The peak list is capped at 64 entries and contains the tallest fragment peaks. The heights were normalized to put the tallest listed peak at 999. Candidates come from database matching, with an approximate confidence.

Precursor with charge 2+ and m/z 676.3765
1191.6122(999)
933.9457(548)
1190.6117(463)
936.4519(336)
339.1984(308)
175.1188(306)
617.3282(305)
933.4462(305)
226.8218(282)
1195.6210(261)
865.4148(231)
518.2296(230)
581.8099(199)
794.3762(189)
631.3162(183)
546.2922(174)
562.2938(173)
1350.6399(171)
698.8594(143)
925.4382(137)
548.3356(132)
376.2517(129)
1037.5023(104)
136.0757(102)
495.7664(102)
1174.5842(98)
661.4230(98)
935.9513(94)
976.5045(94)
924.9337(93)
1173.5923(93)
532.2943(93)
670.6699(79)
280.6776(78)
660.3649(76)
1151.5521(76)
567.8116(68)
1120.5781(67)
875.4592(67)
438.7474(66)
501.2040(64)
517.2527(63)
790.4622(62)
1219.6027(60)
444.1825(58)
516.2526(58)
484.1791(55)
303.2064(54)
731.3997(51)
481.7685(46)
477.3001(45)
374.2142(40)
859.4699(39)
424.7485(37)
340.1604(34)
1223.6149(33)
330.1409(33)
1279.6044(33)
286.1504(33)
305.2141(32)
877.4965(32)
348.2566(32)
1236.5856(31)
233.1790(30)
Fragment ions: y(1) (175.1188), y(2)-17 (286.1504), whole tag (305.2141), a(1) (348.2566), y(3) (374.2142), b(1) (376.2517), b(2) (477.3001), b(3) (548.3356), y(5) (562.2938), b(4) (661.4230), b(5) (790.4622), y(8) (875.4592), b(6) (877.4965), y(9) (976.5045)
Assignment: (tmtpro)-ATAIESTAQR
How sure: 90%
Precursor error: -3.2 ppm
Matched intensity: 14%
Measured neutral mass: 1350.738 Da
Likely co-fragmented peptide: (tmtpro)-RTDAQNTAAYIGNGDR, 3+, precursor 676.35. Ions: y(5) (518.2296), y(6) (631.3162), y(7) (794.3762), y(8) (865.4148), y(9) (936.4519), y(10) (1037.5023), y(12) (1279.6044), y(13) (1350.6399)

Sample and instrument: The protease used was trypsin. Spectra were acquired on Orbitrap Fusion Lumos.